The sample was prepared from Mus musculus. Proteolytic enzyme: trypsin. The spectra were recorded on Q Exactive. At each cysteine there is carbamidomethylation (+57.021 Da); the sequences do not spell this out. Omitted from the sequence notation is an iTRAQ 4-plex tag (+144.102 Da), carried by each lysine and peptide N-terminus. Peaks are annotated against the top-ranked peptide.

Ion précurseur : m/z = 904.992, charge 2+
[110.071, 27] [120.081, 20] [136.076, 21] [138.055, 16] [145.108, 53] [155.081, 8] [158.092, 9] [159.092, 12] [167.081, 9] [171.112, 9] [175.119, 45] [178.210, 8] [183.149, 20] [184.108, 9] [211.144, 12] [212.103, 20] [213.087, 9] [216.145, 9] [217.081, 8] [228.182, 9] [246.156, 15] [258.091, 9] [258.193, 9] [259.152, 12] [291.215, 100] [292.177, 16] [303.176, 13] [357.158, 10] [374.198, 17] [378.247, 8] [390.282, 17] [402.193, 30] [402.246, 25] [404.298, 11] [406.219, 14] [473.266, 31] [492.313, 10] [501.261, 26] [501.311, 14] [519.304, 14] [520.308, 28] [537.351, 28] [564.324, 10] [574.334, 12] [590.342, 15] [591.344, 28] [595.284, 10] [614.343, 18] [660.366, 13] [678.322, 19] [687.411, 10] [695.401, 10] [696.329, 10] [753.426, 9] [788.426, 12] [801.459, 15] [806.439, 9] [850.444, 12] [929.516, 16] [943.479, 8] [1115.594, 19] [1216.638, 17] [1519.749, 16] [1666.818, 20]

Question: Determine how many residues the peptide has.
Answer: Residue count: 14.

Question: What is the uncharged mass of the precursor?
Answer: Subtract 1.00728 from the m/z and multiply the result by 2: 1807.969 Da.

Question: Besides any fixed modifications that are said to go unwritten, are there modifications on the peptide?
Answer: No modification to report.

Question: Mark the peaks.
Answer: 291.215 (y1+ +K), 390.282 (y2+ +V), 537.351 (y3+ +F), 753.426 (y5+ +TD), 402.193 (b2+ +PC), 501.261 (b3+ +V), 614.343 (b4+ +L), 943.479 (b8+), 695.401 (y12-H2O++), 374.198 (a2+), 473.266 (a3+), 120.081 (immonium F), 145.108 (cleaved tag)

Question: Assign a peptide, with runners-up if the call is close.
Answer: PCVLGQSGITDFVK
Assignment confidence: 99%